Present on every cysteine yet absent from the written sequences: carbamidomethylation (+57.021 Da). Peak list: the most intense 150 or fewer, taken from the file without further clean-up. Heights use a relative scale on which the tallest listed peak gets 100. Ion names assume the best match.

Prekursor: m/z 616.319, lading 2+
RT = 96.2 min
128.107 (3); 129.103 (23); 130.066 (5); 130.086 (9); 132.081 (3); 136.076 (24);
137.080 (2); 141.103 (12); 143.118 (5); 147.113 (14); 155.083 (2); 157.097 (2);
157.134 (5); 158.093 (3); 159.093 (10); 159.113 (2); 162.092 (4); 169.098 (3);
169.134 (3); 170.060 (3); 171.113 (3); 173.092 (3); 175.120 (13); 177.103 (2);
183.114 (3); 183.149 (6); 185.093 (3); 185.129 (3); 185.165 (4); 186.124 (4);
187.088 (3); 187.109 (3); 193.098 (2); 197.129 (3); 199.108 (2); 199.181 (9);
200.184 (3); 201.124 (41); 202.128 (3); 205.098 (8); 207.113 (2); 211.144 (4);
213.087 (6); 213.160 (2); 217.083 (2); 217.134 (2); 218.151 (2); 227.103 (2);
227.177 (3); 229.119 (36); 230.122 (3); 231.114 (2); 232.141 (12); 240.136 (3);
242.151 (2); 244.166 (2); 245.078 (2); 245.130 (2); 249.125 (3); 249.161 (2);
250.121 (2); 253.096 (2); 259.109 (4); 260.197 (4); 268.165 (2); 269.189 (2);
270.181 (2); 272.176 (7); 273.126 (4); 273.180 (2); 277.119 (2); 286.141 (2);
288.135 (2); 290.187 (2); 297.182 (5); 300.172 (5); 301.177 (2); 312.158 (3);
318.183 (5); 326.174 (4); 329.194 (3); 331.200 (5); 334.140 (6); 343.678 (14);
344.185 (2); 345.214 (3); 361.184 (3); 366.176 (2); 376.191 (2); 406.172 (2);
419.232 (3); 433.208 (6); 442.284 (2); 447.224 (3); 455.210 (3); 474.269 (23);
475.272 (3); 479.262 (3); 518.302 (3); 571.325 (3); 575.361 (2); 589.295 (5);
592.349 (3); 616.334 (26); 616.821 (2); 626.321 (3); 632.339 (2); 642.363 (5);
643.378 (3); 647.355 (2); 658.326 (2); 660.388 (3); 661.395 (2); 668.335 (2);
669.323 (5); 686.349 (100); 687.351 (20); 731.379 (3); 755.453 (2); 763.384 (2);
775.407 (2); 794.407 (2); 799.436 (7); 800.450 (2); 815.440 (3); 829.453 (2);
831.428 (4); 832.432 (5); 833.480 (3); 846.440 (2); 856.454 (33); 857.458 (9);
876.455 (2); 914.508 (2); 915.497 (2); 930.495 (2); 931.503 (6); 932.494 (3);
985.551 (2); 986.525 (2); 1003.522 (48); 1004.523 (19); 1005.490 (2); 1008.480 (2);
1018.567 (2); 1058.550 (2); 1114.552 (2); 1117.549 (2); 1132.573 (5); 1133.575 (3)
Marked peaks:
ion	m/z
y_1+	175.12
y_2+	232.14
y_3+	361.18
y_4+	474.27
y_5+	589.30
y_6+	686.35
y_6++	343.68
y_7+	799.44
y_8+	856.45
y_9+	1003.52
y_10+	1132.57
b_2+	229.12
b_3+	376.19
b_4+	433.21
y_1-NH3+	158.09
y_6-H2O+	668.34
y_6-NH3+	669.32
y_10-H2O+	1114.55
a_2+	201.12
internal-GL-CO	143.12
internal-GL	171.11
internal-FG-CO	177.10
internal-LP-CO	183.15
internal-PD-CO	185.09
internal-FG	205.10
internal-LP	211.14
internal-PD	213.09
internal-EF-CO	249.13
internal-EF-H2O	259.11
internal-GLP	268.17
internal-EF	277.12
internal-FGL	318.18
internal-LPD	326.17
internal-EFG	334.14
internal-EFGL	447.22
a_2+ 13C	202.13
b_2+ 13C	230.12
y_4+ 13C	475.27
y_6+ 13C	687.35
y_8+ 13C	857.46
y_9+ 13C	1004.52
y_10+ 13C	1133.58
Assignment: VEFGLPDLEGR
Confidence in the match: confident
Matched intensity: 55%; Bonds covered: 10 of 10; Protein: 26S proteasome regulatory subunit 7 (101744256, A0A8R1WIX3); Position in protein: 342-352; Species: Bombyx mori; Observed mass: 1230.623 Da

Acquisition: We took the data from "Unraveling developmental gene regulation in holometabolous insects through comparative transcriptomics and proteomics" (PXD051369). Species: Bombyx mori. Experimental condition: material: whole animal; time: pupa, day 3 post-pupation; stage: pupa. Digestion was done with trypsin. Fragmentation by HCD; spectra measured on Orbitrap Exploris 480.